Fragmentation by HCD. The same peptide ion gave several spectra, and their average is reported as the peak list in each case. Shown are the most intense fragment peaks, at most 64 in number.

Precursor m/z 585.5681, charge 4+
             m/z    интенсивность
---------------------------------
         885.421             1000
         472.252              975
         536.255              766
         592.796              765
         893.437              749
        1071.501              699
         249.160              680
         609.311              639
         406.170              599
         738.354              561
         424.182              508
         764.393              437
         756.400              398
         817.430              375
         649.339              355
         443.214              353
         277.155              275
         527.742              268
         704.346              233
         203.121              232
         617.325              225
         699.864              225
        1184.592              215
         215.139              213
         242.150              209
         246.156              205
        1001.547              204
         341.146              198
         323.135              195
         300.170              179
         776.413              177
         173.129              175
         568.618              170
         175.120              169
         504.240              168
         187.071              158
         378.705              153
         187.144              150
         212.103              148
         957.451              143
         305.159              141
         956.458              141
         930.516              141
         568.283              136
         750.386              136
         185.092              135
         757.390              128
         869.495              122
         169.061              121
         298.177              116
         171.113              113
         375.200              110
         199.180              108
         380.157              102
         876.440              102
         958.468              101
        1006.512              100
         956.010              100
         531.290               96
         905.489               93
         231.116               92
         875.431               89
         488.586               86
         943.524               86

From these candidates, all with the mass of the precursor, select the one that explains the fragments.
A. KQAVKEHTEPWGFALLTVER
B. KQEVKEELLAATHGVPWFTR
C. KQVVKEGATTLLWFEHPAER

C, sequence KQVVKEGATTLLWFEHPAER.

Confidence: very high, 99%
Peaks accounted for:
EG-H2O internal: 169.06
y(1): 175.12
EG internal: 187.07
TL-CO internal: 187.14
TL internal: 215.14
LW internal: 300.17
y(5)++: 305.16
y(3): 375.20
y(7)++: 443.21
y(4): 472.25
y(8)-NH3++: 527.74
y(8)++: 536.26
y(9)++: 592.80
y(5): 609.31
y(10)++: 649.34
y(11)++: 699.86
y(6): 738.35
y(12)++: 750.39
y(7): 885.42
y(8): 1071.50
y(9): 1184.59